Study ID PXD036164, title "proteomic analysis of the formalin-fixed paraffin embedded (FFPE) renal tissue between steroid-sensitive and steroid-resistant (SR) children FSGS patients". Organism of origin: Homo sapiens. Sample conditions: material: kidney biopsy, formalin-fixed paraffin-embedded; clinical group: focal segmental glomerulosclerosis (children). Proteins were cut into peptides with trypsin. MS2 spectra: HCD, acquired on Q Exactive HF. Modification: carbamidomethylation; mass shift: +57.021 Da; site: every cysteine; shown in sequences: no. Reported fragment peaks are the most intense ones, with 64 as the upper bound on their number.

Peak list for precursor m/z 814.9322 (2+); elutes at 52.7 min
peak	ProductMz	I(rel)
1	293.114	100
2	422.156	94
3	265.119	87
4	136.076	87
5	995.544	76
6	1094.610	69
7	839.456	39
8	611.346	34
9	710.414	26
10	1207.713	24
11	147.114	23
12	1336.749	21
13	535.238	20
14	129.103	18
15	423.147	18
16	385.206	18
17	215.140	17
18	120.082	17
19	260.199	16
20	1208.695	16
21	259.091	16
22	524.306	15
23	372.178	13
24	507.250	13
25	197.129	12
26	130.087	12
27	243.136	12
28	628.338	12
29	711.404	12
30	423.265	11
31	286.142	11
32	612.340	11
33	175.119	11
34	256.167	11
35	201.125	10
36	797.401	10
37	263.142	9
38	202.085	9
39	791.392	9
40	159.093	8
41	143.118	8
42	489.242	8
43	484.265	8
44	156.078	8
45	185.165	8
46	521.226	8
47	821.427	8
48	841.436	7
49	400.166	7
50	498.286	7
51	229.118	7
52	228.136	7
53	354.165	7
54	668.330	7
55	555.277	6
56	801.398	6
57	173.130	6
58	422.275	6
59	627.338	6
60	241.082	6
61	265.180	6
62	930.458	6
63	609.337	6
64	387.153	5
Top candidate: YEEIVK[Formyl]EVSTYIK
Certainty: 90%
Error: +9.4 ppm
Matched intensity: 75%
Backbone bonds with an ion: 11 of 12
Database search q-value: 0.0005
Precursor neutral mass: 1627.850 Da
Explained peaks:
ion	m/z
y1	147.114
y2	260.199
y3	423.265
y4	524.306
y5	611.346
y6	710.414
y7	839.456
y8	995.544
y8(2+)	498.286
y9	1094.610
y10	1207.713
y11	1336.749
b2	293.114
b3	422.156
b4	535.238
y1-H2O	129.103
y1-NH3	130.087
y7-H2O	821.427
a2	265.119
a4	507.250
internal EV-CO	201.125
internal EI-CO	215.140
internal EV	229.118
internal EE-H2O	241.082
internal EI	243.136
internal VK[Formyl]	256.167
internal EE	259.091
internal K[Formyl]E	286.142
internal EEI-H2O	354.165
internal EEI	372.178
Imm-Y	136.076